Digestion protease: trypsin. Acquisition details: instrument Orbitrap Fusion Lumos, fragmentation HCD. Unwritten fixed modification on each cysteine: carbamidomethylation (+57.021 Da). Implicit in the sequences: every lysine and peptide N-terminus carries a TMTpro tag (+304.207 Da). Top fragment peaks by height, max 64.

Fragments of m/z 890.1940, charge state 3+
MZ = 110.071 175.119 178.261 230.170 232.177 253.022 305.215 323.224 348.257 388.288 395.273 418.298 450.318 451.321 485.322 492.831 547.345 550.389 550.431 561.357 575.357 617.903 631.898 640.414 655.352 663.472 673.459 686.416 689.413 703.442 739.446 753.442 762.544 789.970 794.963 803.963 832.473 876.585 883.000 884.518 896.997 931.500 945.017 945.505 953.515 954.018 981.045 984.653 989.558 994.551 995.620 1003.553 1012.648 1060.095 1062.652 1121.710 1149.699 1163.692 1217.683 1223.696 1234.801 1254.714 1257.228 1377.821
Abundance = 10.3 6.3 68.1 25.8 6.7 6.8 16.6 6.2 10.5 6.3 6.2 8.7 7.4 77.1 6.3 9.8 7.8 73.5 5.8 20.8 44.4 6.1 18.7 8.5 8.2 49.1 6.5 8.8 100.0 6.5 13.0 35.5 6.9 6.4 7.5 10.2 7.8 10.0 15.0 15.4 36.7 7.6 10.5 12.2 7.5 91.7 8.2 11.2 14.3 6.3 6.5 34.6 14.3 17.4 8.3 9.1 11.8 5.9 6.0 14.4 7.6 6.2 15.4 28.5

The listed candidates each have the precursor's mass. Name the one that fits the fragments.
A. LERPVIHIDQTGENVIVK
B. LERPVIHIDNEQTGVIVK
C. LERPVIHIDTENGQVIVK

LERPVIHIDQTGENVIVK, choice A.

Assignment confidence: very high
Identified fragments: {"b9²⁺": 689.413, "b14²⁺": 954.018, "y1": 451.321, "y2": 550.389, "y3": 663.472, "b7²⁺": 575.357, "b13²⁺": 896.997, "b10²⁺": 753.442, "b15²⁺": 1003.553, "b9": 1377.821, "b8²⁺": 631.898, "b16²⁺": 1060.095, "intact tag": 305.215, "p-NH3³⁺": 884.518, "b6": 1012.648, "b14-NH3²⁺": 945.505, "b7": 1149.699, "a6": 984.653, "b14-H2O²⁺": 945.017, "immonium H": 110.071, "b11²⁺": 803.963, "y5": 876.585, "a7": 1121.710, "b3-NH3": 686.416, "b1": 418.298, "y7": 1062.652, "b12²⁺": 832.473, "b2": 547.345, "b11-H2O²⁺": 794.963, "y4": 762.544, "b6-NH3": 995.620, "b3": 703.442, "b15-H2O²⁺": 994.551, "y8": 1163.692}